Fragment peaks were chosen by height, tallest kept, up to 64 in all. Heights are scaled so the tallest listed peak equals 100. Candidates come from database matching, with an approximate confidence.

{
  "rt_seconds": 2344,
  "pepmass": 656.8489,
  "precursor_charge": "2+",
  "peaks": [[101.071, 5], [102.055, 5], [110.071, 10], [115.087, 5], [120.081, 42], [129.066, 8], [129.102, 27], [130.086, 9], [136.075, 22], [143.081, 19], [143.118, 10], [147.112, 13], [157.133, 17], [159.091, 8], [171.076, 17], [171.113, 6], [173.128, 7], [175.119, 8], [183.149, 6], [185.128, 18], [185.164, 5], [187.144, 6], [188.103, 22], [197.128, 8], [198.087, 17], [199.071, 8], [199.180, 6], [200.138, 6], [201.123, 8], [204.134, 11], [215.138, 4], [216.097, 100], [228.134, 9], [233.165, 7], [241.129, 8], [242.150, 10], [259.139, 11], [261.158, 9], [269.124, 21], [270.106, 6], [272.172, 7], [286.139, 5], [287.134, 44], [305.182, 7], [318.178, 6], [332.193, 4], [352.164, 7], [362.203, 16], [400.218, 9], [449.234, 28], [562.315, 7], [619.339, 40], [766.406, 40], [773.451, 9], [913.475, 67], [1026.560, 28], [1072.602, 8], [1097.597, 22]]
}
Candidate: QSALPHINNYR [tentative]
Observed mass: 1311.683 Da
What each peak is: 175.119 y1, 216.097 b2, 287.134 b3, 400.218 b4, 198.087 b2-H2O, 199.071 b2-NH3, 269.124 b3-H2O, 270.106 b3-NH3, 101.071 a1, 188.103 a2, 259.139 a3, 157.133 int AL-CO, 185.128 int AL, 200.138 int IN-CO, 228.134 int IN, 110.071 H immonium, 136.075 Y immonium

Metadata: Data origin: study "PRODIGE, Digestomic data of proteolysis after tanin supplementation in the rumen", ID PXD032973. The origin of the sample is Medicago x varia. The peptides come from proteins digested with trypsin.